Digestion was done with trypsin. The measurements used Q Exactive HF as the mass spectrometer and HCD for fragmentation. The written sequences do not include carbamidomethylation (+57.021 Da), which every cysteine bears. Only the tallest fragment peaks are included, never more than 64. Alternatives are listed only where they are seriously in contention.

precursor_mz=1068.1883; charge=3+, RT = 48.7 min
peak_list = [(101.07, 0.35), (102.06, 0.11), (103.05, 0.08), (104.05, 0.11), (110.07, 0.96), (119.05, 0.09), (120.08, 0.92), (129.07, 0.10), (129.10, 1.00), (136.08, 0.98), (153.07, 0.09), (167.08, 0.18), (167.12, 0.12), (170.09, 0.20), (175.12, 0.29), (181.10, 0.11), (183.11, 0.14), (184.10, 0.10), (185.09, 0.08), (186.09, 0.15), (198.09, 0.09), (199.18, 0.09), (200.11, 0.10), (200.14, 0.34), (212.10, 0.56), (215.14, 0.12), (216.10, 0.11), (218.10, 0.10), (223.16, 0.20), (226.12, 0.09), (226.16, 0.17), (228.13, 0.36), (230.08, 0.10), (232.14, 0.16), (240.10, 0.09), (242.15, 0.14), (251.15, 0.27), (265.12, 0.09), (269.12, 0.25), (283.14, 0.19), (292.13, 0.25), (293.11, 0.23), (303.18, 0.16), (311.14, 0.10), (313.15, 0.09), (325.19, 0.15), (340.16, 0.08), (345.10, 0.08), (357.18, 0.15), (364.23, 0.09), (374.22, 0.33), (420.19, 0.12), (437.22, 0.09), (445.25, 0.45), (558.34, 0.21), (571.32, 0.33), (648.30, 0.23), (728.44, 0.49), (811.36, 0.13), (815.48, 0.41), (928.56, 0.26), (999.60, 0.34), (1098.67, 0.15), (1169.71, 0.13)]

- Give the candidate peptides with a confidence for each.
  {"YQQK(+100.02)YCTFNDDIQGTAAVALSGLLAAQR": 0.99}

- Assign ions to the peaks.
  101.07 Q immonium
120.08 F immonium
136.08 Y immonium
175.12 y1
242.15 internal-AAV
292.13 b2
303.18 y2
345.10 internal-NDD
357.18 internal-DIQ
374.22 y3
420.19 b3
445.25 y4
558.34 y5
648.30 b4
728.44 y7
811.36 b5
815.48 y8
928.56 y9
999.60 y10
1098.67 y11
1169.71 y12

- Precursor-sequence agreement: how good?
  Calculated m/z: 1068.1873; error: +0.9 ppm.

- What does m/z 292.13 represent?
  m/z 292.13: b2, the first 2 residues (YQ), charge 1+.

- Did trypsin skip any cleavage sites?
  No, none.

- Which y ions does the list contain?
  y1, y2, y3, y4, y5, y7, y8, y9, y10, y11 and y12.